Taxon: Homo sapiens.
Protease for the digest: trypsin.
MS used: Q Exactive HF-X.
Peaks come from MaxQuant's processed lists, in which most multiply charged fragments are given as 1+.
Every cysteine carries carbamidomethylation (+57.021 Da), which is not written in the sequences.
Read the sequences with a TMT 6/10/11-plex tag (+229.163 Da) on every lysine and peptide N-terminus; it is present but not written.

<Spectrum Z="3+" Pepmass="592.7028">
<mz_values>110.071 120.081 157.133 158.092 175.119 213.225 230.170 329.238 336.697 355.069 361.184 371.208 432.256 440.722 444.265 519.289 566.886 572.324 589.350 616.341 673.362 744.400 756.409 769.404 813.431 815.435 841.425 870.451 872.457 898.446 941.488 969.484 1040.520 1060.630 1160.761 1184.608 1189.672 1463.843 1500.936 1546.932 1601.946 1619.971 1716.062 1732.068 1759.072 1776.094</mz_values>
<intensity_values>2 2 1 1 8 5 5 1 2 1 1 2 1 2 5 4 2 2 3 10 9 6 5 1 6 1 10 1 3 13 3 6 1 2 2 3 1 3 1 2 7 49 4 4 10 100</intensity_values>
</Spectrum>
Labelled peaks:
175.119 → y(1) +R
519.289 → y(5)
616.341 → y(6) +P
1060.630 → y(8) +SK
1189.672 → y(9) +E
1160.761 → b(4)
1500.936 → b(8)
158.092 → y(1)-NH3
1776.094 → parent
230.170 → cleaved tag
Rank 1: KESKPAATTR
Match confidence: 0.90
Other candidates: -
Modifications: only the fixed ones
Molecular formula: C69[13C]12H141N18[15N]3O22
Share of listed intensity explained: 43%
Source protein: Mitochondrial inner membrane m-AAA protease component AFG3L2 (AFG3L2, Q9Y4W6)
Residues: 97-106
Protein's organism: Homo sapiens
Precursor neutral mass: 1775.087 Da
Residues the ladder does not order: S3-K4, A6-T8